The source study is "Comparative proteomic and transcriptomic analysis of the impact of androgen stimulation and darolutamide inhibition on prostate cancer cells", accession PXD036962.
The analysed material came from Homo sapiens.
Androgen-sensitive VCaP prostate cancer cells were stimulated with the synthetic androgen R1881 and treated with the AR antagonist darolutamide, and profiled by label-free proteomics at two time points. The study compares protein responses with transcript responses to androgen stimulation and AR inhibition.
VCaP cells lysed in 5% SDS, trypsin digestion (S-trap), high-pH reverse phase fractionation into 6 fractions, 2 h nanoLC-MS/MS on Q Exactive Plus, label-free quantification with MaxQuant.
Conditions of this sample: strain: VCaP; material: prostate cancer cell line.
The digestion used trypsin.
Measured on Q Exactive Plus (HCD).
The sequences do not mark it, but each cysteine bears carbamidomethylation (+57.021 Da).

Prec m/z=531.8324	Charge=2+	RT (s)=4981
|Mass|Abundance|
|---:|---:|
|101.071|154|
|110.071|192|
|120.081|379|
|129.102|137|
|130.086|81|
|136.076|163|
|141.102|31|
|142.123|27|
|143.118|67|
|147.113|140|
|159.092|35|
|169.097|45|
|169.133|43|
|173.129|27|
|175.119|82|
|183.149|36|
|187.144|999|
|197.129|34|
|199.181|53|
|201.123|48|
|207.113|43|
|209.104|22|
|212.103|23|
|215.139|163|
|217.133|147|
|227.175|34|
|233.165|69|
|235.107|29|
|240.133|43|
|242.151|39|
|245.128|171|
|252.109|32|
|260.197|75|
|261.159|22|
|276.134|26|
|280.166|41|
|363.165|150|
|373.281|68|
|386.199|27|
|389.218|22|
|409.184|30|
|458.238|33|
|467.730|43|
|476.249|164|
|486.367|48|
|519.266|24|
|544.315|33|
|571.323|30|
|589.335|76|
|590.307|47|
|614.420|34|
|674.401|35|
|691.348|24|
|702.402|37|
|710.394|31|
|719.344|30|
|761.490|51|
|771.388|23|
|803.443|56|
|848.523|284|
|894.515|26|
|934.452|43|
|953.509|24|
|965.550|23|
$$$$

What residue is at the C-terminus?
K (lysine).

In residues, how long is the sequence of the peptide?
9 residues.

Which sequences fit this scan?
TLSFQLLLK
Chance of being right: 0.99

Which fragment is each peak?
Imm-Q 101.07; Imm-F 120.08; y1-H2O 129.10; y1-NH3 130.09; y1 147.11; internal LS-CO 173.13; a2 187.14; b2-H2O 197.13; internal LL-CO 199.18; internal LS 201.12; internal SF-CO 207.11; b2 215.14; internal LL 227.18; internal SF 235.11; internal QL 242.15; y2 260.20; internal FQ 276.13; internal SFQ 363.17; y3 373.28; internal FQL 389.22; internal LSFQ 476.25; y4 486.37; y5 614.42; y6 761.49; y7 848.52